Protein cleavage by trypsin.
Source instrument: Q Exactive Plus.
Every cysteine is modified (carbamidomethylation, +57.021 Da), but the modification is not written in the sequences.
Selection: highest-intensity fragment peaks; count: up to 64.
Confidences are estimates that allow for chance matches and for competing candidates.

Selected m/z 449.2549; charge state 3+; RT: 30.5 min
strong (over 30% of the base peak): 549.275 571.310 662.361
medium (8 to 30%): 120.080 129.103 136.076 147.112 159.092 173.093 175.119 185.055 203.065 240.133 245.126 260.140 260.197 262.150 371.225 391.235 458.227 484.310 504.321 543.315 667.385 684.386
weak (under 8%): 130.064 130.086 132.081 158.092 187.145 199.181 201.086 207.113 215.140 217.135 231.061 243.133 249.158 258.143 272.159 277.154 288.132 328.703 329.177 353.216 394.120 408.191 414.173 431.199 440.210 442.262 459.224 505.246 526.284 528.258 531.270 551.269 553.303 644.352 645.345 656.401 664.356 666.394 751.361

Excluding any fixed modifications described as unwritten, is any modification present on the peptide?
No, there is none to report.

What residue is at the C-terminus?
Arginine, symbol R.

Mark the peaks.
158.092 = y1-NH3; 159.092 = imm(W); 173.093 = a2; 175.119 = y1; 187.145 = IT-CO internal; 201.086 = b2; 215.140 = IT internal; 240.133 = EK-H2O internal; 243.133 = EI internal; 245.126 = y2-NH3; 258.143 = EK internal; 260.140 = TW-CO internal; 262.150 = y2; 277.154 = b5-H2O^2; 288.132 = TW internal; 329.177 = b3; 353.216 = KEI-H2O internal; 371.225 = KEI internal; 431.199 = y3-NH3; 440.210 = b4-H2O; 458.227 = b4; 484.310 = KEII internal; 531.270 = y4-H2O; 543.315 = a5; 549.275 = y4; 553.303 = b5-H2O; 571.310 = b5; 644.352 = y5-H2O; 645.345 = y5-NH3; 656.401 = a6; 662.361 = y5; 666.394 = b6-H2O; 684.386 = b6

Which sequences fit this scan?
AEKEIIITWSR (prob. 99%)

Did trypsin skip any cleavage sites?
Uncut after K3; total 1.

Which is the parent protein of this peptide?
Small ribosomal subunit protein uS19c (rps19, P56808), residues 26 to 36.

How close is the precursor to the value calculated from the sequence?
Calc. m/z 449.2540, error +2.0 ppm.